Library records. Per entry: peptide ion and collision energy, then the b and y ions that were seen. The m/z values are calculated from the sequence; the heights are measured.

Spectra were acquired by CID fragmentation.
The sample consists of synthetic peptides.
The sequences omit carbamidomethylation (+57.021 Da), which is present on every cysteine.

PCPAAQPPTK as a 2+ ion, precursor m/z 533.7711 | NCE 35
Mz 248.160 Int 1 y2+;
Mz 258.091 Int 37 b2+;
Mz 345.213 Int 1 y3+;
Mz 355.143 Int 1 b3+;
Mz 405.229 Int 3 y8++;
Mz 426.181 Int 1 b4+;
Mz 442.266 Int 7 y4+;
Mz 485.245 Int 8 y9++;
Mz 497.218 Int 1 b5+;
Mz 570.325 Int 1 y5+;
Mz 625.276 Int 4 b6+;
Mz 641.362 Int 2 y6+;
Mz 712.399 Int 1 y7+;
Mz 722.329 Int 1 b7+;
Mz 809.452 Int 100 y8+;
Mz 819.382 Int 1 b8+;
Mz 920.429 Int 1 b9+;
Mz 969.482 Int 1 y9+

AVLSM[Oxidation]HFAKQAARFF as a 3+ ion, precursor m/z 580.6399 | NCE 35
Mz 166.086 Int 1 y1+;
Mz 171.113 Int 1 b2+;
Mz 235.132 Int 1 y3++;
Mz 284.197 Int 1 b3+;
Mz 306.169 Int 1 y5++;
Mz 313.155 Int 1 y2+;
Mz 328.165 Int 1 b6++;
Mz 370.198 Int 1 y6++;
Mz 371.229 Int 1 b4+;
Mz 401.699 Int 1 b7++;
Mz 434.245 Int 3 y7++;
Mz 437.218 Int 1 b8++;
Mz 469.256 Int 1 y3+;
Mz 469.764 Int 3 y8++;
Mz 501.266 Int 2 b9++;
Mz 518.264 Int 7 b5+;
Mz 540.293 Int 5 y4+;
Mz 543.298 Int 4 y9++;
Mz 565.295 Int 5 b10++;
Mz 600.813 Int 3 b11++;
Mz 611.330 Int 8 y5+;
Mz 636.332 Int 1 b12++;
Mz 655.323 Int 1 b6+;
Mz 685.345 Int 6 y11++;
Mz 714.382 Int 1 b13++;
Mz 728.861 Int 44 y12++;
Mz 739.389 Int 7 y6+;
Mz 785.403 Int 100 y13++;
Mz 787.917 Int 5 b14++;
Mz 802.392 Int 2 b7+;
Mz 834.938 Int 1 y14++;
Mz 867.484 Int 1 y7+;
Mz 873.429 Int 3 b8+;
Mz 938.521 Int 1 y8+;
Mz 1001.524 Int 1 b9+;
Mz 1085.589 Int 1 y9+;
Mz 1222.648 Int 1 y10+;
Mz 1369.683 Int 1 y11+

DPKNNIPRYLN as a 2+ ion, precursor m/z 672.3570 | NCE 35
Mz 213.087 Int 1 b2+;
Mz 246.145 Int 1 y2+;
Mz 285.138 Int 1 b5++;
Mz 341.182 Int 1 b3+;
Mz 388.227 Int 1 y6++;
Mz 390.206 Int 1 b7++;
Mz 409.208 Int 1 y3+;
Mz 445.248 Int 1 y7++;
Mz 455.225 Int 1 b4+;
Mz 468.257 Int 1 b8++;
Mz 502.270 Int 1 y8++;
Mz 549.788 Int 6 b9++;
Mz 565.309 Int 1 y4+;
Mz 566.317 Int 16 y9++;
Mz 569.268 Int 1 b5+;
Mz 606.330 Int 22 b10++;
Mz 614.844 Int 100 y10++;
Mz 662.362 Int 11 y5+;
Mz 682.352 Int 2 b6+;
Mz 775.446 Int 2 y6+;
Mz 779.405 Int 1 b7+;
Mz 889.489 Int 2 y7+;
Mz 935.506 Int 1 b8+;
Mz 1003.532 Int 8 y8+;
Mz 1098.569 Int 1 b9+;
Mz 1131.627 Int 1 y9+;
Mz 1211.653 Int 1 b10+

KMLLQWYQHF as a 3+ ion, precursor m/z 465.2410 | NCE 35
Mz 130.575 Int 1 b2++;
Mz 152.076 Int 1 y2++;
Mz 166.086 Int 2 y1+;
Mz 243.659 Int 3 b4++;
Mz 373.227 Int 25 b3+;
Mz 400.728 Int 1 b6++;
Mz 431.204 Int 40 y3+;
Mz 454.706 Int 2 y6++;
Mz 486.311 Int 69 b4+;
Mz 567.790 Int 3 y8++;
Mz 594.267 Int 100 y4+;
Mz 614.369 Int 73 b5+;
Mz 614.818 Int 73 b9++;
Mz 633.310 Int 3 y9++;
Mz 780.346 Int 93 y5+;
Mz 800.449 Int 19 b6+;
Mz 908.405 Int 1 y6+;
Mz 963.512 Int 1 b7+;
Mz 1021.489 Int 1 y7+

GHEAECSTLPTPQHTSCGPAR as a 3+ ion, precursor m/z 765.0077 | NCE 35
Mz 246.156 Int 2 y2+;
Mz 280.634 Int 2 y5++;
Mz 324.130 Int 14 b3+;
Mz 324.150 Int 14 y6++;
Mz 343.209 Int 4 y3+;
Mz 386.140 Int 2 b7++;
Mz 395.167 Int 7 b4+;
Mz 400.230 Int 6 y4+;
Mz 443.203 Int 14 y8++;
Mz 493.206 Int 3 b9++;
Mz 507.233 Int 6 y9++;
Mz 524.210 Int 13 b5+;
Mz 555.759 Int 53 y10++;
Mz 560.261 Int 9 y5+;
Mz 592.256 Int 11 b11++;
Mz 606.283 Int 12 y11++;
Mz 640.782 Int 10 b12++;
Mz 647.293 Int 15 y6+;
Mz 654.809 Int 40 y12++;
Mz 684.241 Int 16 b6+;
Mz 711.351 Int 16 y13++;
Mz 748.341 Int 31 y7+;
Mz 771.273 Int 6 b7+;
Mz 773.341 Int 5 b14++;
Mz 805.391 Int 14 y15++;
Mz 823.865 Int 12 b15++;
Mz 867.381 Int 6 b16++;
Mz 872.320 Int 12 b8+;
Mz 885.400 Int 49 y8+;
Mz 885.406 Int 49 y16++;
Mz 947.396 Int 2 b17++;
Mz 949.928 Int 24 y17++;
Mz 975.907 Int 3 b18++;
Mz 985.404 Int 100 b9+;
Mz 985.446 Int 100 y18++;
Mz 1013.458 Int 9 y9+;
Mz 1024.433 Int 7 b19++;
Mz 1049.968 Int 95 y19++;
Mz 1110.511 Int 26 y10+;
Mz 1118.497 Int 1 y20++;
Mz 1183.505 Int 14 b11+;
Mz 1211.559 Int 3 y11+;
Mz 1280.558 Int 20 b12+;
Mz 1308.611 Int 24 y12+;
Mz 1408.616 Int 1 b13+;
Mz 1609.775 Int 1 y15+

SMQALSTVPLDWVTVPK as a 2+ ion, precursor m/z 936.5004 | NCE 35
Mz 343.234 Int 2 y3+;
Mz 347.138 Int 1 b3+;
Mz 418.175 Int 4 b4+;
Mz 444.282 Int 4 y4+;
Mz 479.274 Int 1 y8++;
Mz 531.260 Int 7 b5+;
Mz 543.350 Int 3 y5+;
Mz 577.334 Int 2 y10++;
Mz 618.292 Int 5 b6+;
Mz 671.374 Int 2 y12++;
Mz 719.339 Int 6 b7+;
Mz 729.429 Int 2 y6+;
Mz 763.435 Int 3 y14++;
Mz 818.408 Int 13 b8+;
Mz 827.464 Int 5 y15++;
Mz 844.456 Int 11 y7+;
Mz 915.460 Int 5 b9+;
Mz 957.540 Int 2 y8+;
Mz 1028.544 Int 2 b10+;
Mz 1054.593 Int 100 y9+;
Mz 1143.571 Int 3 b11+;
Mz 1153.662 Int 20 y10+;
Mz 1254.709 Int 15 y11+;
Mz 1329.651 Int 2 b12+;
Mz 1341.741 Int 20 y12+;
Mz 1428.719 Int 3 b13+;
Mz 1454.825 Int 2 y13+;
Mz 1525.862 Int 2 y14+;
Mz 1529.767 Int 2 b14+;
Mz 1628.835 Int 24 b15+;
Mz 1653.921 Int 1 y15+;
Mz 1725.888 Int 4 b16+;
Mz 1784.962 Int 1 y16+

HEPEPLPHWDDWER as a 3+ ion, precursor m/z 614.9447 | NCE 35
Mz 175.119 Int 1 y1+;
Mz 267.109 Int 17 b2+;
Mz 295.632 Int 1 b5++;
Mz 303.138 Int 1 y4++;
Mz 304.162 Int 1 y2+;
Mz 352.174 Int 1 b6++;
Mz 364.162 Int 1 b3+;
Mz 400.701 Int 1 b7++;
Mz 469.230 Int 5 b8++;
Mz 490.241 Int 7 y3+;
Mz 493.204 Int 7 b4+;
Mz 522.220 Int 2 y7++;
Mz 562.270 Int 3 b9++;
Mz 570.747 Int 23 y8++;
Mz 590.257 Int 1 b5+;
Mz 605.268 Int 4 y4+;
Mz 627.289 Int 1 y9++;
Mz 675.815 Int 32 y10++;
Mz 677.297 Int 10 b11++;
Mz 703.341 Int 9 b6+;
Mz 720.295 Int 3 y5+;
Mz 740.336 Int 1 y11++;
Mz 788.863 Int 100 y12++;
Mz 800.394 Int 1 b7+;
Mz 834.857 Int 3 b13++;
Mz 853.384 Int 4 y13++;
Mz 906.374 Int 7 y6+;
Mz 937.453 Int 1 b8+;
Mz 1043.433 Int 2 y7+;
Mz 1140.486 Int 7 y8+;
Mz 1238.559 Int 1 b10+;
Mz 1253.570 Int 1 y9+;
Mz 1350.623 Int 1 y10+

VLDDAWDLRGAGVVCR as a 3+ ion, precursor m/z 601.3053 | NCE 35
Mz 175.119 Int 1 y1+;
Mz 213.160 Int 4 b2+;
Mz 267.147 Int 1 y4++;
Mz 328.187 Int 2 b3+;
Mz 331.176 Int 1 y6++;
Mz 335.150 Int 1 y2+;
Mz 434.218 Int 4 y3+;
Mz 437.737 Int 3 y8++;
Mz 443.214 Int 2 b4+;
Mz 494.279 Int 11 y9++;
Mz 514.251 Int 3 b5+;
Mz 533.286 Int 1 y4+;
Mz 542.775 Int 4 b9++;
Mz 551.793 Int 6 y10++;
Mz 571.285 Int 2 b10++;
Mz 590.308 Int 12 y5+;
Mz 606.804 Int 1 b11++;
Mz 635.315 Int 2 b12++;
Mz 644.833 Int 18 y11++;
Mz 661.345 Int 1 y6+;
Mz 680.351 Int 6 y12++;
Mz 684.849 Int 3 b13++;
Mz 700.330 Int 2 b6+;
Mz 718.366 Int 4 y7+;
Mz 734.383 Int 1 b14++;
Mz 737.865 Int 9 y13++;
Mz 795.378 Int 100 y14++;
Mz 814.398 Int 1 b15++;
Mz 815.357 Int 2 b7+;
Mz 851.920 Int 8 y15++;
Mz 874.468 Int 1 y8+;
Mz 928.441 Int 1 b8+;
Mz 987.552 Int 1 y9+;
Mz 1212.601 Int 1 b11+;
Mz 1269.622 Int 1 b12+;
Mz 1368.691 Int 1 b13+

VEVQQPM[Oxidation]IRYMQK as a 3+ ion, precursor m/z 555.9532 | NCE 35
Mz 229.118 Int 13 b2+;
Mz 275.171 Int 1 y2+;
Mz 285.141 Int 1 y4++;
Mz 328.187 Int 3 b3+;
Mz 363.192 Int 1 y5++;
Mz 406.212 Int 1 y3+;
Mz 456.245 Int 3 b4+;
Mz 493.252 Int 1 y7++;
Mz 541.778 Int 14 y8++;
Mz 584.304 Int 2 b5+;
Mz 605.807 Int 12 y9++;
Mz 630.824 Int 1 b10++;
Mz 669.836 Int 28 y10++;
Mz 681.357 Int 1 b6+;
Mz 696.344 Int 1 b11++;
Mz 719.371 Int 100 y11++;
Mz 725.376 Int 1 y5+;
Mz 760.373 Int 1 b12++;
Mz 783.892 Int 11 y12++;
Mz 828.392 Int 8 b7+;
Mz 838.460 Int 1 y6+;
Mz 941.476 Int 1 b8+;
Mz 1082.549 Int 1 y8+;
Mz 1210.607 Int 1 y9+

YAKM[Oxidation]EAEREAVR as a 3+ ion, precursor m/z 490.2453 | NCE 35
Mz 173.116 Int 1 y3++;
Mz 175.119 Int 5 y1+;
Mz 182.105 Int 1 b3++;
Mz 235.108 Int 9 b2+;
Mz 237.637 Int 1 y4++;
Mz 255.623 Int 1 b4++;
Mz 274.187 Int 1 y2+;
Mz 315.688 Int 9 y5++;
Mz 320.144 Int 1 b5++;
Mz 345.224 Int 4 y3+;
Mz 355.663 Int 1 b6++;
Mz 363.203 Int 3 b3+;
Mz 380.209 Int 2 y6++;
Mz 415.728 Int 32 y7++;
Mz 474.267 Int 3 y4+;
Mz 480.249 Int 12 y8++;
Mz 498.234 Int 1 b8++;
Mz 510.238 Int 1 b4+;
Mz 553.767 Int 61 y9++;
Mz 562.756 Int 3 b9++;
Mz 598.274 Int 6 b10++;
Mz 617.814 Int 100 y10++;
Mz 630.368 Int 1 y5+;
Mz 639.281 Int 6 b5+;
Mz 647.808 Int 8 b11++;
Mz 653.333 Int 43 y11++;
Mz 710.318 Int 1 b6+;
Mz 759.411 Int 1 y6+;
Mz 830.448 Int 1 y7+;
Mz 839.360 Int 1 b7+;
Mz 959.490 Int 1 y8+;
Mz 995.461 Int 1 b8+;
Mz 1195.541 Int 1 b10+

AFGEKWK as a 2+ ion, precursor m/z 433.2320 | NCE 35
Mz 147.113 Int 2 y1+;
Mz 219.113 Int 16 b2+;
Mz 276.134 Int 2 b3+;
Mz 295.668 Int 1 y4++;
Mz 324.179 Int 13 y5++;
Mz 333.192 Int 6 y2+;
Mz 360.179 Int 1 b6++;
Mz 397.713 Int 42 y6++;
Mz 405.177 Int 6 b4+;
Mz 461.287 Int 7 y3+;
Mz 533.272 Int 2 b5+;
Mz 590.330 Int 4 y4+;
Mz 647.351 Int 100 y5+;
Mz 719.351 Int 6 b6+;
Mz 794.420 Int 3 y6+

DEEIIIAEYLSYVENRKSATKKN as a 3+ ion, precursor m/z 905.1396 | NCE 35
Mz 261.156 Int 1 y2+;
Mz 281.171 Int 1 y5++;
Mz 374.119 Int 14 b3+;
Mz 389.251 Int 1 y3+;
Mz 487.203 Int 13 b4+;
Mz 490.298 Int 1 y4+;
Mz 523.807 Int 2 y9++;
Mz 561.336 Int 1 y5+;
Mz 588.328 Int 1 y10++;
Mz 600.288 Int 10 b5+;
Mz 637.862 Int 1 y11++;
Mz 648.367 Int 3 y6+;
Mz 713.372 Int 3 b6+;
Mz 719.394 Int 3 y12++;
Mz 762.910 Int 7 y13++;
Mz 776.462 Int 1 y7+;
Mz 784.409 Int 3 b7+;
Mz 819.452 Int 9 y14++;
Mz 913.451 Int 1 b8+;
Mz 932.564 Int 1 y8+;
Mz 965.505 Int 26 y16++;
Mz 969.478 Int 1 b16++;
Mz 1001.024 Int 69 y17++;
Mz 1033.526 Int 1 b17++;
Mz 1046.607 Int 1 y9+;
Mz 1057.566 Int 94 y18++;
Mz 1076.515 Int 2 b9+;
Mz 1112.560 Int 1 b19++;
Mz 1114.108 Int 100 y19++;
Mz 1163.084 Int 4 b20++;
Mz 1170.650 Int 27 y20++;
Mz 1175.649 Int 1 y10+;
Mz 1189.599 Int 1 b10+;
Mz 1227.132 Int 7 b21++;
Mz 1235.171 Int 19 y21++;
Mz 1274.718 Int 1 y11+;
Mz 1276.631 Int 1 b11+;
Mz 1291.179 Int 1 b22++;
Mz 1299.692 Int 1 y22++;
Mz 1437.781 Int 1 y12+;
Mz 1439.694 Int 1 b12+;
Mz 1524.813 Int 1 y13+;
Mz 1538.762 Int 1 b13+;
Mz 1667.805 Int 1 b14+

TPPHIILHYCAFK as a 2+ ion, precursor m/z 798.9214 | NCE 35
Mz 294.181 Int 3 y2+;
Mz 296.160 Int 1 b3+;
Mz 365.218 Int 5 y3+;
Mz 413.189 Int 1 y6++;
Mz 433.219 Int 4 b4+;
Mz 455.269 Int 2 b8++;
Mz 469.731 Int 1 y7++;
Mz 525.249 Int 9 y4+;
Mz 526.273 Int 2 y8++;
Mz 536.801 Int 3 b9++;
Mz 546.303 Int 14 b5+;
Mz 582.815 Int 2 y9++;
Mz 616.816 Int 4 b10++;
Mz 651.345 Int 13 y10++;
Mz 652.334 Int 13 b11++;
Mz 659.388 Int 10 b6+;
Mz 688.312 Int 17 y5+;
Mz 699.871 Int 100 y11++;
Mz 725.869 Int 22 b12++;
Mz 748.398 Int 50 y12++;
Mz 772.472 Int 11 b7+;
Mz 825.371 Int 22 y6+;
Mz 909.531 Int 9 b8+;
Mz 938.455 Int 23 y7+;
Mz 1051.539 Int 52 y8+;
Mz 1072.594 Int 9 b9+;
Mz 1164.623 Int 19 y9+;
Mz 1232.625 Int 5 b10+;
Mz 1301.682 Int 25 y10+;
Mz 1303.662 Int 3 b11+;
Mz 1398.735 Int 29 y11+;
Mz 1450.730 Int 4 b12+

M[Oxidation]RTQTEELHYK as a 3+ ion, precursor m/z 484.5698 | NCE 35
Mz 147.113 Int 7 y1+;
Mz 203.099 Int 3 b3++;
Mz 224.121 Int 6 y3++;
Mz 267.129 Int 7 b4++;
Mz 280.663 Int 14 y4++;
Mz 304.144 Int 9 b2+;
Mz 310.176 Int 49 y2+;
Mz 317.652 Int 21 b5++;
Mz 345.184 Int 11 y5++;
Mz 382.174 Int 9 b6++;
Mz 405.191 Int 17 b3+;
Mz 409.706 Int 10 y6++;
Mz 447.235 Int 55 y3+;
Mz 460.230 Int 41 y7++;
Mz 503.237 Int 4 b8++;
Mz 524.259 Int 3 y8++;
Mz 533.250 Int 48 b4+;
Mz 560.319 Int 53 y4+;
Mz 571.767 Int 59 b9++;
Mz 574.783 Int 8 y9++;
Mz 634.298 Int 30 b5+;
Mz 652.833 Int 15 y10++;
Mz 653.298 Int 49 b10++;
Mz 689.362 Int 100 y5+;
Mz 763.340 Int 17 b6+;
Mz 818.404 Int 38 y6+;
Mz 892.383 Int 11 b7+;
Mz 919.452 Int 17 y7+;
Mz 1005.467 Int 10 b8+;
Mz 1047.510 Int 1 y8+